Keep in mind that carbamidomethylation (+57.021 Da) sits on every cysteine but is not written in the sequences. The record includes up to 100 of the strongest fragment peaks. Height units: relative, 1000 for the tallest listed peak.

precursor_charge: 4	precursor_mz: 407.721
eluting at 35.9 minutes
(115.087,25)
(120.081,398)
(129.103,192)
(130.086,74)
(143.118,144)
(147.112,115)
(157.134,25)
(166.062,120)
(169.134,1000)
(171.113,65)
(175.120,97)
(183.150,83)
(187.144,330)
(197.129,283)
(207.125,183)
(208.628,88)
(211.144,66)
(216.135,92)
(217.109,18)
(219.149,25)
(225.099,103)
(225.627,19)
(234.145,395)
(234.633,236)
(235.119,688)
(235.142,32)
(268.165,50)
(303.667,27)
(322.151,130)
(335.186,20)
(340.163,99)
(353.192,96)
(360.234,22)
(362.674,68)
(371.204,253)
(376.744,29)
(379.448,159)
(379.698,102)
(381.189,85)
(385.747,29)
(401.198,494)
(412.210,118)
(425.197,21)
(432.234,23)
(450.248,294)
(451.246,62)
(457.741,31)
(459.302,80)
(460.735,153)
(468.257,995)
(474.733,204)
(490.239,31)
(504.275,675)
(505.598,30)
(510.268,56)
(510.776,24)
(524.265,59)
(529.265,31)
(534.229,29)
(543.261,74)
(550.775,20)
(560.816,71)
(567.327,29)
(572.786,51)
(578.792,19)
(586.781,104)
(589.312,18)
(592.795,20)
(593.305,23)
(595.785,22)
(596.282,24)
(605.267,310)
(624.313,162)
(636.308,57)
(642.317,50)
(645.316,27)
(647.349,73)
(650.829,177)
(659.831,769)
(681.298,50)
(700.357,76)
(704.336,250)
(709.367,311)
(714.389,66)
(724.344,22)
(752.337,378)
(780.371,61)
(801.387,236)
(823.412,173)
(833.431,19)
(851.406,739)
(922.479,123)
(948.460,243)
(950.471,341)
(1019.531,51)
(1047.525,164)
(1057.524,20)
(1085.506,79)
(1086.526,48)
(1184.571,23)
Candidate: IPVAFRDDFVPHSK
Reliability: confident
Calculated mass: 1626.8518 Da | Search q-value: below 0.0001 | Observed mass: 1626.855 Da | Residues whose order the peaks leave open: R6-D8
Peaks accounted for: 147.112 is y1; 234.145 is y2; 371.204 is y3; 468.257 is y4; 234.633 is y4^2; 567.327 is y5; 714.389 is y6; 550.775 is y9^2; 624.313 is y10^2; 659.831 is y11^2; 709.367 is y12^2; 505.598 is y13^3; 379.448 is y13^4; 211.144 is b2; 457.741 is b8^2; 129.103 is y1-18; 130.086 is y1-17; 216.135 is y2-18; 353.192 is y3-18; 450.248 is y4-18; 225.627 is y4-18^2; 650.829 is y11-18^2; 700.357 is y12-18^2; 183.150 is a2; 268.165 is int PVA; 322.151 is int PHS; 490.239 is int AFRD; 534.229 is int FRDD; 120.081 is imm(F); 379.698 is y13^4 13C

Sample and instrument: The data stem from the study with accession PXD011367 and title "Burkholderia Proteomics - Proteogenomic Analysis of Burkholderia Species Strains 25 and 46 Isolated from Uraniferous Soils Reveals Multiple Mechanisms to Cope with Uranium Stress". The sample was taken from Burkholderia sp. H5.7(2011). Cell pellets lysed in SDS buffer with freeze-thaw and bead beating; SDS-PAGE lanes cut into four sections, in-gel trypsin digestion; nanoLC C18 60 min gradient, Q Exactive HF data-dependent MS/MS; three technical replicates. Recorded for this sample: strain: SRS-46; genome: SAMN08567954; material: cells; treatment: untreated (no uranium); dose: 0 µM uranium; time: 1 day; medium: 4 M medium with 0.04% yeast extract. Enzyme used for proteolysis: trypsin.